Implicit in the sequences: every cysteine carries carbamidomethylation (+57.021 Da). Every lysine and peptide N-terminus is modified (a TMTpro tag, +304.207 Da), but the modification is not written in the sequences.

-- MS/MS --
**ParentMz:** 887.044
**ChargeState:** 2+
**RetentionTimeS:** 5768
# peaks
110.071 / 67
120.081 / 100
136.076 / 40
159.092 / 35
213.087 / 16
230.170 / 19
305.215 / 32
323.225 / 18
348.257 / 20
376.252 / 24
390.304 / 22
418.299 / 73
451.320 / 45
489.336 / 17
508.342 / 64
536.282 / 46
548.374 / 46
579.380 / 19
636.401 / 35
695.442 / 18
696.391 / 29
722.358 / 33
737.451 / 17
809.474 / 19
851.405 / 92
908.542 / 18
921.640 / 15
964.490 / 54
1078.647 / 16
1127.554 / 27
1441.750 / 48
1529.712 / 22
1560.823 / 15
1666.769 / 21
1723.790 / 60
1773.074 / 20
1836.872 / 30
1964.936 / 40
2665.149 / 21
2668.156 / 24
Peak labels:
120.081  imm. F
136.076  imm. Y
305.215  intact tag
390.304  a1
418.299  b1
451.320  y1
548.374  y2
695.442  y3
696.391  b3
809.474  b4
908.542  b5
1078.647  b7
1773.074  parent
Rank 1: LYDIVAVFPK (very strong)
Mods: only the fixed ones | Monoisotopic mass: 1772.0733 Da | Matched intensity: 35% | Bonds covered: 7 of 9 | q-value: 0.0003 | Measured neutral mass: 1772.073 Da | Residues whose order the peaks leave open: Y2-D3, A6-V7

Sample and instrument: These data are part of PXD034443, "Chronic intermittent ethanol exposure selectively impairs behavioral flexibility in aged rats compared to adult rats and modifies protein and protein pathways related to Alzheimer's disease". The sample was obtained from Rattus norvegicus. Experimental condition: material: hippocampus; time: aged (70 weeks old at start); tmt mix: ethanol gavage and water gavage rats; fraction: 20. Protease used: trypsin. Which instrument? Q Exactive HF.